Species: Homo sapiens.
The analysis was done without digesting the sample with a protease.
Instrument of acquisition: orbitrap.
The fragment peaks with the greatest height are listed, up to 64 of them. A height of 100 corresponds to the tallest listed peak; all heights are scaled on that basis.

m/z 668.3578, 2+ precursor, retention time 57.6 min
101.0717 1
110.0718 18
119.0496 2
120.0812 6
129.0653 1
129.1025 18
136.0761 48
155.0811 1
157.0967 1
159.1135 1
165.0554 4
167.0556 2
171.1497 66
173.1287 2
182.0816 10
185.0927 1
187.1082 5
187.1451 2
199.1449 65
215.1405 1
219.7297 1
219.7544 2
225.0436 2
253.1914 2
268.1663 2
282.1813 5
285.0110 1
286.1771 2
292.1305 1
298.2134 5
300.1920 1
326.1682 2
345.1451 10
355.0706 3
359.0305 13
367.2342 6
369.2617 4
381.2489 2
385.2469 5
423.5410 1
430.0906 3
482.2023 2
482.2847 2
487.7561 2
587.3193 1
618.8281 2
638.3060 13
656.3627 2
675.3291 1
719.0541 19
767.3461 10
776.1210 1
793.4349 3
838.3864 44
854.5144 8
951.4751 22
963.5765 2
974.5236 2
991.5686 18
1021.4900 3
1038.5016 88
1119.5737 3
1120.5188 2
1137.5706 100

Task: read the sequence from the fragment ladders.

The uncharged mass of the precursor at m/z 668.3578 (2+) is 1334.701 Da.

y ions read from the C-terminal end; the starting point is water plus a proton (19.018):
y1 182.0816: +163.0638 = Y
y2 345.1451: +163.0635 = Y
y3 482.2023: +137.0572 = H
y4 638.3060: +156.1037 = R
y5 767.3461: +129.0401 = E
y6 838.3864: +71.0403 = A
y7 951.4751: +113.0887 = L/I
y8 1038.5016: +87.0265 = S
y9 1137.5706: +99.0690 = V
Gap between the last y ion and the whole peptide (MH+): 198.14 = possibly V + V

b ladder (N-terminus first), start = proton (1.007):
b2 199.1449: +198.1376 = possibly V + V
b3 298.2134: +99.0685 = V
b4 385.2469: +87.0335 = S
b(n) 854.5144: +469.2675 = residues not identified by this step
b(n) 991.5686: +137.0542 = H
Delta (MH+ - H2O - last b): 326.13 = possibly Y + Y

That gives [198.1376 Da]VSLAERHYY; these steps do not settle the rest. Any L could be I.

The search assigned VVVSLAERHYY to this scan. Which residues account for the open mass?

198.1376: VV, 198.137 by calculation
The peptide's calculated mass is 1334.698 Da.

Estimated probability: 0.99
Explained peaks:
ion	m/z
y1+	182.0816
y2+	345.1451
y3+	482.2023
y4+	638.3060
y5+	767.3461
y6+	838.3864
y7+	951.4751
y8+	1038.5016
y9+	1137.5706
y10++	618.8281
b2+	199.1449
b3+	298.2134
b4+	385.2469
b8+	854.5144
b9+	991.5686
b4-H2O+	367.2342
a2+	171.1497
a9+	963.5765
internal VS-CO	159.1135
internal VS	187.1082
internal VVS-H2O	268.1663
internal VSL-H2O	282.1813
internal VVS	286.1771
internal VSL	300.1920
imm H	110.0718
imm Y	136.0761